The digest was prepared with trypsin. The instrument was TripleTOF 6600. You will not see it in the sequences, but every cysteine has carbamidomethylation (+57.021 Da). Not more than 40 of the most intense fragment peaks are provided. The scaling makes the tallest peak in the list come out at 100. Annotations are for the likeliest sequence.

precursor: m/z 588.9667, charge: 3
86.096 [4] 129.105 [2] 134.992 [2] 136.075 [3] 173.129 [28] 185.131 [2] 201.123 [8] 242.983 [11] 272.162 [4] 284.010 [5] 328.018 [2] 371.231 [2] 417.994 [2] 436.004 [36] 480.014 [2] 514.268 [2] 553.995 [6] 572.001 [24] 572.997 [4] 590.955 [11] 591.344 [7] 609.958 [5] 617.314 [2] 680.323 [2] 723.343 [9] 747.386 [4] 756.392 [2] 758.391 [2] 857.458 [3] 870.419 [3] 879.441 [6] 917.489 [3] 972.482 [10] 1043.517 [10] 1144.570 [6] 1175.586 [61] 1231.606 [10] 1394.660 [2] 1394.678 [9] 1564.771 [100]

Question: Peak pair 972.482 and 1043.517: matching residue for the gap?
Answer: Observed 71.035, residue mass 71.037, matched to alanine (A).

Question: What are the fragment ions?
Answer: 857.46 (y7), 972.48 (y8), 1043.52 (y9), 1144.57 (y10), 1231.61 (y11), 1394.66 (y12), 1564.77 (y14), 201.12 (b2), 272.16 (b3), 371.23 (b4), 173.13 (a2), 86.10 (immonium L/I), 136.08 (immonium Y)

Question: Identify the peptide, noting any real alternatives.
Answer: TVAVYSTADTELMHVK [0.99]

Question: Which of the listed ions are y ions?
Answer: y7, y8, y9, y10, y11, y12 and y14.